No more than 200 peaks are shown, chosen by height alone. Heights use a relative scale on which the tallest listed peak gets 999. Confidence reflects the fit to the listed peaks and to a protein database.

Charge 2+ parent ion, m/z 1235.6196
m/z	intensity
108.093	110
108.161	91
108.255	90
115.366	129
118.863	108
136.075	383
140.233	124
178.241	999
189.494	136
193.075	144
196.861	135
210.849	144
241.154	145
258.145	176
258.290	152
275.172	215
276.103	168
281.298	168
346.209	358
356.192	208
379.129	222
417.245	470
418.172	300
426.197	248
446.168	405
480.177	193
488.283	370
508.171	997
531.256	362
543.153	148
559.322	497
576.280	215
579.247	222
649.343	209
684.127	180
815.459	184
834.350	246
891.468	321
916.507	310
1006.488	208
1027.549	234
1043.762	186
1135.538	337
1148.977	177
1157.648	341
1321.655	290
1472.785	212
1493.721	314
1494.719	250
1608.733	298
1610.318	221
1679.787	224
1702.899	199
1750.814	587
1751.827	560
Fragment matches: 275.172: y2 | 346.209: y3 | 417.245: y4 | 488.283: y5 | 559.322: y6 | 815.459: y8 | 916.507: y9 | 1157.648: y11 | 1472.785: y14 | 576.280: b6 | 258.145: y2-NH3 | 1027.549: y10-NH3 | 1702.899: y16-CH4SO | 446.168: b5-NH3 | 834.350: b8-NH3 | 356.192: internal NIQ | 136.075: imm Y
Likeliest peptide: AGGYNIQM[Oxidation]FSDILQTE[Methyl]IAAAAQK [40%]; or anything else [60%]
Neutral mass: 2469.225 Da

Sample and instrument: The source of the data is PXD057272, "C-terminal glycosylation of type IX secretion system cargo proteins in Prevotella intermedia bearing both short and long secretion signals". This one is from Prevotella intermedia ATCC 25611 = DSM 20706. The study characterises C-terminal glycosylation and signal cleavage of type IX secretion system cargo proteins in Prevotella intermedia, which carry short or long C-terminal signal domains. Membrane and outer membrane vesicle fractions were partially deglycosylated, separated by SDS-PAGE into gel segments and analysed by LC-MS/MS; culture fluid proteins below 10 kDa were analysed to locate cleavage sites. Experimental condition: strain: ATCC 25611; medium: brain-heart infusion and tryptic soy broth with hemin, vitamin K and cysteine; time: 24 h growth. The proteins were cleaved with trypsin. Acquisition was done on Orbitrap Fusion Lumos.